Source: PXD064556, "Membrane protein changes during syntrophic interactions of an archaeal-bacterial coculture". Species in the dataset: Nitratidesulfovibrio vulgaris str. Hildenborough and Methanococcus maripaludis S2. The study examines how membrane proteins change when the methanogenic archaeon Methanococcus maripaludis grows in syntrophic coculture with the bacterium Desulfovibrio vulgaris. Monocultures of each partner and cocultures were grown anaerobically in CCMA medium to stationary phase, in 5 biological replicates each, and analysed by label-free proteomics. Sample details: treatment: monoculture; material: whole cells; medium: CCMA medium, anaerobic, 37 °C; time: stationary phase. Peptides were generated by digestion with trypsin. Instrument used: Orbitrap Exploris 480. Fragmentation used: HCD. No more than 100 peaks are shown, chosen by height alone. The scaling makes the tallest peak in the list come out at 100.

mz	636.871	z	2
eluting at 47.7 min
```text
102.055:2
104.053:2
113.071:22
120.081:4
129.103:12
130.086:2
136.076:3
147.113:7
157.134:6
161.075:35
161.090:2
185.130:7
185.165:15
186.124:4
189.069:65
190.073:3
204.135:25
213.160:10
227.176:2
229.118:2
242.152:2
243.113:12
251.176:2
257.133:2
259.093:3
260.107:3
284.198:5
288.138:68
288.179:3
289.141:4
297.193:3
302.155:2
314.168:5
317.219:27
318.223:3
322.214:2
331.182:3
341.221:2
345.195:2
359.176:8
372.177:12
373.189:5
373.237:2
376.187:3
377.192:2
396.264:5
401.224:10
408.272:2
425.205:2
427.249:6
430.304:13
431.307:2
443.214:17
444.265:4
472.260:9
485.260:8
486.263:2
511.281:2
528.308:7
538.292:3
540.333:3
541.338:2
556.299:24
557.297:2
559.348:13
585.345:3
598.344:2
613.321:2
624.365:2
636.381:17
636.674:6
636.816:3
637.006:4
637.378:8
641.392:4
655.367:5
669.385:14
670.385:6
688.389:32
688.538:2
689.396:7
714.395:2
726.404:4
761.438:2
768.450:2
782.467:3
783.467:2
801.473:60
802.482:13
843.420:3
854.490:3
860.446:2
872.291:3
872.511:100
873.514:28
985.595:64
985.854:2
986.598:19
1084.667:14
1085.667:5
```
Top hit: GMVLALEEILGK
Conf.: very strong, 99%
Other contenders: -
PTMs: none | Monoisotopic mass: 1271.7159 Da | Explained intensity: 75% | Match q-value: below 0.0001 | Protein: 2-hydroxyglutaryl-CoA dehydratase (Component A) related protein (MMP0608, Q6LZL6) | Protein positions: 372-383 | Observed mass: 1271.727 Da | Order taken from the database: G1-M2
Peak labels: 102.055 -> immonium E; 104.053 -> immonium M; 129.103 -> y1-H2O; 130.086 -> y1-NH3; 147.113 -> y1; 157.134 -> LA-CO internal; 161.075 -> a2; 185.130 -> LA internal; 185.165 -> VL-CO internal; 186.124 -> y2-H2O; 189.069 -> b2; 190.073 -> b2+i; 204.135 -> y2; 213.160 -> VL internal; 227.176 -> IL internal; 259.093 -> EE internal; 284.198 -> VLA internal; 288.138 -> b3; 289.141 -> b3+i; 317.219 -> y3; 318.223 -> y3+i; 372.177 -> LEE internal; 401.224 -> b4; 430.304 -> y4; 431.307 -> y4+i; 443.214 -> ALEE internal; 444.265 -> a5; 472.260 -> b5; 485.260 -> LEEI internal; 486.263 -> LEEI internal+i; 559.348 -> y5; 585.345 -> b6; 688.389 -> y6; 689.396 -> y6+i; 801.473 -> y7; 802.482 -> y7+i; 872.511 -> y8; 873.514 -> y8+i; 985.595 -> y9; 986.598 -> y9+i; 1084.667 -> y10; 1085.667 -> y10+i